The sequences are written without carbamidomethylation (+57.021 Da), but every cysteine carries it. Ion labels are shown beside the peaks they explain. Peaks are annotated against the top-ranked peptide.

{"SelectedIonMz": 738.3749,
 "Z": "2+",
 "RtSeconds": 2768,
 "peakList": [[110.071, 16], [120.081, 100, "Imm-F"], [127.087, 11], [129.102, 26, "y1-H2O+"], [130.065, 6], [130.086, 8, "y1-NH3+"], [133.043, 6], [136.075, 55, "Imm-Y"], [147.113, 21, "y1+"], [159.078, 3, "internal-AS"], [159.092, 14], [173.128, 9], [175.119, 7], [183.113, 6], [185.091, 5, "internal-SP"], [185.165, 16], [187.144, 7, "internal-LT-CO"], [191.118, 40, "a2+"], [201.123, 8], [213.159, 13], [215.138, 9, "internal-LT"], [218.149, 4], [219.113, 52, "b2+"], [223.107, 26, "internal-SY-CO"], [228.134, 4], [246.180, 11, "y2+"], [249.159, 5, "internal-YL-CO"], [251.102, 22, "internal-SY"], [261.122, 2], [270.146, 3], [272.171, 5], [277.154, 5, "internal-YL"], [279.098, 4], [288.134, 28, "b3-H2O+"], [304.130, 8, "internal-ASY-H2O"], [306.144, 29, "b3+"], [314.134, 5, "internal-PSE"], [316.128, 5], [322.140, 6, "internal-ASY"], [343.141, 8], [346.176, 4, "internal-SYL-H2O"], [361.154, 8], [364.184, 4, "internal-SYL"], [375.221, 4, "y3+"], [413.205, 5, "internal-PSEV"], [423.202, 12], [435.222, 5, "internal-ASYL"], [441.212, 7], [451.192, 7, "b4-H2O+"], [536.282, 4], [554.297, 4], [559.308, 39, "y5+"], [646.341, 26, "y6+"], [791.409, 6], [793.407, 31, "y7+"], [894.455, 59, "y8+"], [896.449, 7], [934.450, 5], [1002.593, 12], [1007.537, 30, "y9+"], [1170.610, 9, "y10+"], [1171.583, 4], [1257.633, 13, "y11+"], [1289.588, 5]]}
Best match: FASYLTFSPSEVK
Match confidence: 99%
PTMs: none
Formula: C70H102N14O21
Calculated monoisotopic mass: 1474.7344 Da
Error: +0.6 ppm
Share of listed intensity explained: 76%
From protein: Delta-1-pyrroline-5-carboxylate synthase (ALDH18A1, P54886)
Residues: 650-662
Taxon: Homo sapiens
Neutral mass: 1474.735 Da

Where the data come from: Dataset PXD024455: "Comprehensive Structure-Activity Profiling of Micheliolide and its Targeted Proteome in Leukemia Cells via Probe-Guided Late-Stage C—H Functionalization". The sample was sourced from Homo sapiens. Recorded for this sample: strain: M9-ENL1; material: cell lysate; extract: neutravidin pull-down with biotinylated micheliolide probe. Proteins were cut into peptides with trypsin. The instrument was Q Exactive Plus, and the fragmentation method was HCD.